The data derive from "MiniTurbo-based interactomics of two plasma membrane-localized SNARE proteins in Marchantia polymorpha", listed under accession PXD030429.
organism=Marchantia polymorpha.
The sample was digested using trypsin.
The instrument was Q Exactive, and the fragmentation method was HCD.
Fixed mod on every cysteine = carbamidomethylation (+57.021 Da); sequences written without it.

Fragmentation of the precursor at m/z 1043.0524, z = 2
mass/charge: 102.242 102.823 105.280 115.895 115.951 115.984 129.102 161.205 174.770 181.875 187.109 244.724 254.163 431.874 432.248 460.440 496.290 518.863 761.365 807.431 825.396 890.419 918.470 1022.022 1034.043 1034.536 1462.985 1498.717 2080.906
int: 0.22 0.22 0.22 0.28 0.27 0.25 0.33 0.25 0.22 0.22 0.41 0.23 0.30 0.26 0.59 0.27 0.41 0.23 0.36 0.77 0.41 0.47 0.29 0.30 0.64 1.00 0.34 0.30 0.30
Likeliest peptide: RPEIPVDKFIEAGNSPTSK
Certainty: very likely
PTMs: none
Elemental formula: C92H149N25O30
Precursor mass error: +0.0 ppm
Matched intensity: 47%
Backbone bonds with an ion: 6 of 18
Measured neutral mass: 2084.090 Da
Stretches of unproven order: R1-P2, E3-I4, P5-D7, K8-I10, A12-S15, P16-K19
Assigned peaks: y1-H2O = 129.102, b2 = 254.163, y4 = 432.248, b4 = 496.290, y8 = 761.365, b7 = 807.431, y9 = 890.419, prec-H2O++ = 1034.043, prec-NH3++ = 1034.536